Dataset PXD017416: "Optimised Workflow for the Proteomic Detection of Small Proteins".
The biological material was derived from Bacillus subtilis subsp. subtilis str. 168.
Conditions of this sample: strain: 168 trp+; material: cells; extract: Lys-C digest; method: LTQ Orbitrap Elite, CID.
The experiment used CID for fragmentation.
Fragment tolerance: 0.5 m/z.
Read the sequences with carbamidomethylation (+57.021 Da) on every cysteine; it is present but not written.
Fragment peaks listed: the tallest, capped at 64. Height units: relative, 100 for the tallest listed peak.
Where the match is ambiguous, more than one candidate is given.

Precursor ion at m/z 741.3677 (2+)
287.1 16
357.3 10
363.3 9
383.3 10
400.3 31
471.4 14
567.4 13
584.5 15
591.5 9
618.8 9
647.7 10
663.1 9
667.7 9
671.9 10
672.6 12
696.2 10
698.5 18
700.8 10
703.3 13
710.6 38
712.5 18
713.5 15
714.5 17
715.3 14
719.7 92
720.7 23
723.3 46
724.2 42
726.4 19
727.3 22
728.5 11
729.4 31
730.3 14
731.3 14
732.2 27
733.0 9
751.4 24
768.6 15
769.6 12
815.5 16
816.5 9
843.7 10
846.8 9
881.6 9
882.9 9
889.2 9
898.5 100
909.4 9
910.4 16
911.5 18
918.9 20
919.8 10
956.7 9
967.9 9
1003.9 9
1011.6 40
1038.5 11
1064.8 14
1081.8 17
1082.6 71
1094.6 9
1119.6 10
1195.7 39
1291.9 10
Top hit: DK(+43.01)IALFCDIDTK
ID confidence: good
Could also be: (+43.01)-DKIALFCDIDTK (speculative)
Localization is not certain.
Monoisotopic mass: 1480.7232 Da | Error: -1.6 ppm | Matched intensity: 34% | Bonds covered: 7 of 11 | From protein: CTP synthase (pyrG, P13242) | Species: Bacillus subtilis | Measured neutral mass: 1480.721 Da | Residues the ladder does not order: D1-K2, D8-I9, D10-K12
Peak assignments under the best match:
898.5: y7
1082.6: y9
1011.6: y8
1195.7: y10
400.3: b3
751.4: y6
714.5: b6-NH3
287.1: b2
584.5: b5
471.4: b4
567.4: b5-NH3
1119.6: b9
383.3: b3-NH3
363.3: y3
591.5: y5